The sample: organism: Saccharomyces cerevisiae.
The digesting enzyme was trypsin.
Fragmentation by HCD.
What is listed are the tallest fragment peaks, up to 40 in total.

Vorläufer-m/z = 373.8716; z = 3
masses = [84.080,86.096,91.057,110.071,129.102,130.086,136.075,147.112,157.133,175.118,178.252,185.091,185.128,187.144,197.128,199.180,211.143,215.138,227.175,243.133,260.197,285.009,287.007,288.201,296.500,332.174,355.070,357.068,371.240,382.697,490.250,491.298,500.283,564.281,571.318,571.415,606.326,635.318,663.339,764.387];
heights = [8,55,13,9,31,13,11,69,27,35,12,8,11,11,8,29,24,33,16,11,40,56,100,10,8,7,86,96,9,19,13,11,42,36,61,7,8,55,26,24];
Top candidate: LELTGDTSKR, probability 0.99
Formula: C46H82N14O18
Precursor error: -0.2 ppm
Matched intensity: 19%
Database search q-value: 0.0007
Residues the ladder does not order: L1-E2, G5-K9
Assignments:
m/z 86.096: L/I immonium
m/z 175.118: y1
m/z 215.138: a2
m/z 663.339: y6
m/z 764.387: y7
m/z 382.697: y7^2
m/z 243.133: b2
m/z 84.080: K-NH3 immonium
m/z 332.174: y6^2